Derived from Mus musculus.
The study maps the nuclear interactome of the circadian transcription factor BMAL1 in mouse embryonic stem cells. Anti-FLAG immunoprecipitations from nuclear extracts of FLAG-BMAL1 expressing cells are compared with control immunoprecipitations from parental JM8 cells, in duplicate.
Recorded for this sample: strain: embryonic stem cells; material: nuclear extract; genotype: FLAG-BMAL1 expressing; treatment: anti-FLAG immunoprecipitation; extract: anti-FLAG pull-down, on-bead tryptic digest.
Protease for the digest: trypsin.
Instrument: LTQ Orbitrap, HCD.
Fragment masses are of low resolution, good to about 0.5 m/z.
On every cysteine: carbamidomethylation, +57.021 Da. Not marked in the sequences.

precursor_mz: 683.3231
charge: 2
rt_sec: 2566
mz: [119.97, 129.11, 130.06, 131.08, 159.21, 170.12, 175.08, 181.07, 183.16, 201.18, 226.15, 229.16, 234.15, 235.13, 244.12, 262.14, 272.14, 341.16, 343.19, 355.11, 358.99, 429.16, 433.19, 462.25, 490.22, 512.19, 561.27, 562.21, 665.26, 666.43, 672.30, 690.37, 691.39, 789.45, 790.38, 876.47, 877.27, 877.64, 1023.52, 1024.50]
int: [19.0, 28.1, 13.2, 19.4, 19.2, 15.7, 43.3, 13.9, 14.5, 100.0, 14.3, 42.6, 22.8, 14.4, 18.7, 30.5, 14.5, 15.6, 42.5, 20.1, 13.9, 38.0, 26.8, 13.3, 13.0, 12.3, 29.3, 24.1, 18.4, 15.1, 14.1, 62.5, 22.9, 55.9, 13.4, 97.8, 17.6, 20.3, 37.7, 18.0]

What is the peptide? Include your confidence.
DLNFSVEQGNSR (99%)

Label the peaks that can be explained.
m/z 175.08: y1
m/z 262.14: y2
m/z 433.19: y4
m/z 561.27: y5
m/z 690.37: y6
m/z 789.45: y7
m/z 876.47: y8
m/z 1023.52: y9
m/z 512.19: y9^2+
m/z 229.16: b2
m/z 343.19: b3
m/z 490.22: b4
m/z 244.12: y2-H2O
m/z 672.30: y6-H2O
m/z 201.18: a2
m/z 462.25: a4
m/z 119.97: F immonium
m/z 691.39: y6 iso1
m/z 790.38: y7 iso1
m/z 877.27: y8 iso1
m/z 1024.50: y9 iso1

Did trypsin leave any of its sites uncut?
None.

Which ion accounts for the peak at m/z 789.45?
The identity of the m/z 789.45 peak is y7: the last 7 residues (VEQGNSR), charge 1+.